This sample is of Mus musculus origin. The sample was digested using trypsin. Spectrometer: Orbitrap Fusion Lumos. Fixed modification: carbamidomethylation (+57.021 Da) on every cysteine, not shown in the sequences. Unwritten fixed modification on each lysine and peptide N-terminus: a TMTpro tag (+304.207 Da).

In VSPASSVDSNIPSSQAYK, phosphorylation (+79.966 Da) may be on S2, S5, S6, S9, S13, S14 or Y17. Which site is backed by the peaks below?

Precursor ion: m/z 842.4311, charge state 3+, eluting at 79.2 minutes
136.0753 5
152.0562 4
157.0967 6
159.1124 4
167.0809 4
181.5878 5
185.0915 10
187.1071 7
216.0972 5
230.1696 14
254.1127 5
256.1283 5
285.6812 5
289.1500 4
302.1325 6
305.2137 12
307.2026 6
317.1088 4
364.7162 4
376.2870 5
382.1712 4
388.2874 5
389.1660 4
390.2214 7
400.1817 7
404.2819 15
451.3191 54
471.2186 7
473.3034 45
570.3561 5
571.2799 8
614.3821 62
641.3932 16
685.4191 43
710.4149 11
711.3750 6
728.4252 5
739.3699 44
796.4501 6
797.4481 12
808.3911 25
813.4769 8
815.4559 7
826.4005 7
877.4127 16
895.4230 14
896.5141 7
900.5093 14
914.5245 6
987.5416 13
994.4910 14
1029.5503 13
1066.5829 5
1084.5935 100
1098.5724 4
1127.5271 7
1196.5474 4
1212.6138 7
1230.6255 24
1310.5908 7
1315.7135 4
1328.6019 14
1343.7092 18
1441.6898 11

Agreement with b2 at 571.2799 and b4 at 739.3699 is found for S2 but not for S5. Ion(s) b2 at 571.2799, b4 at 739.3699 and b5 at 826.4005: match for S2, no match for S6. On the basis of b2 at 571.2799, b4 at 739.3699 and b5 at 826.4005, the site that fits is S2, not S9. The peptide is VS[Phospho]PASSVDSNIPSSQAYK; the site is S2.

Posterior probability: 0.99
Marked peaks:
136.0753	Imm-Y
157.0967	PS-CO internal
159.1124	SV-CO internal
167.0809	PS-H2O internal
185.0915	PS internal
187.1071	SV internal
216.0972	SQ internal
256.1283	PAS internal
302.1325	SVD internal
305.2137	tag ion
317.1088	DSN internal
376.2870	a1
389.1660	SSVD internal
400.1817	PSSQ internal
404.2819	b1
451.3191	y1
471.2186	PSSQA internal
473.3034	b2-H3PO4
570.3561	b3-H3PO4
571.2799	b2
614.3821	y2
641.3932	b4-H3PO4
685.4191	y3
711.3750	a4
728.4252	b5-H3PO4
739.3699	b4
796.4501	y4-NH3
808.3911	b5-H2O
813.4769	y4
815.4559	b6-H3PO4
826.4005	b5
895.4230	b6-H2O
900.5093	y5
914.5245	b7-H3PO4
987.5416	y6
994.4910	b7-H2O
1029.5503	b8-H3PO4
1066.5829	y7-H2O
1084.5935	y7
1127.5271	b8
1196.5474	b9-H2O
1230.6255	b10-H3PO4
1310.5908	b10-H2O
1328.6019	b10
1343.7092	b11-H3PO4
1441.6898	b11